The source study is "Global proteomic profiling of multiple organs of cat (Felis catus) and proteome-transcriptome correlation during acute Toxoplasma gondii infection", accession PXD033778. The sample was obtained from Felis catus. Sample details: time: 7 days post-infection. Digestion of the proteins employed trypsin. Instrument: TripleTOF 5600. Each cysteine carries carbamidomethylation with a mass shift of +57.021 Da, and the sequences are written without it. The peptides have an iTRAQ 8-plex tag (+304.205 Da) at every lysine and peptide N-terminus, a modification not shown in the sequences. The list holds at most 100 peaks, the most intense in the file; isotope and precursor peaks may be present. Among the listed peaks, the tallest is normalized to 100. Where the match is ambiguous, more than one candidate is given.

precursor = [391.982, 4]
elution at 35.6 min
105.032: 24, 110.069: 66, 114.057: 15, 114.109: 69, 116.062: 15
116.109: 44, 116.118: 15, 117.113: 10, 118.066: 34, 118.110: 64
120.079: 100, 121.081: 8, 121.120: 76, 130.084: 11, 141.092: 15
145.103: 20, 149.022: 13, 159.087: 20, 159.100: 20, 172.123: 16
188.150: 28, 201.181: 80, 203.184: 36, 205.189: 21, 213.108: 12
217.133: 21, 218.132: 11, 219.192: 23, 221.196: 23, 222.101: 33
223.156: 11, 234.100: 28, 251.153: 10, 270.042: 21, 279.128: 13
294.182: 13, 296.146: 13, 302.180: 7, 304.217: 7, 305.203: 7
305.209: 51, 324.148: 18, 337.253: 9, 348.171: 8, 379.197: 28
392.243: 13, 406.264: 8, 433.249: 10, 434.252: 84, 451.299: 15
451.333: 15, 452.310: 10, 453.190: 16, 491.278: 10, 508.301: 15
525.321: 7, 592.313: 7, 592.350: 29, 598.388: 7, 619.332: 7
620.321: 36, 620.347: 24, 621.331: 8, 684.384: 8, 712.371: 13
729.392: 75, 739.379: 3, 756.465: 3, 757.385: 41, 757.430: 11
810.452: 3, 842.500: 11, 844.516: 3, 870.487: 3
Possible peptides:
1. EWHIPFK (confidence 90%)
Modifications: only the fixed ones
Molecular formula: C62[13C]14H113N17[15N]2O16
Bonds covered: 5 of 6
Source protein: RRM domain-containing protein (NIFK, A0ABI7WKQ3)
Protein positions: 113-119
Taxon: Felis catus
Observed mass: 1563.899 Da
Identified fragments: 110.069 [imm. H], 114.109 [tag reporter], 116.109 [tag reporter], 116.118 [tag reporter], 117.113 [tag reporter], 118.110 [tag reporter], 121.120 [tag reporter], 379.197 [b3^2], 406.264 [a1], 434.252 [b1], 592.350 [a2], 598.388 [y2], 620.347 [b2], 729.392 [a3], 739.379 [b3-H2O], 757.385 [b3], 870.487 [b4]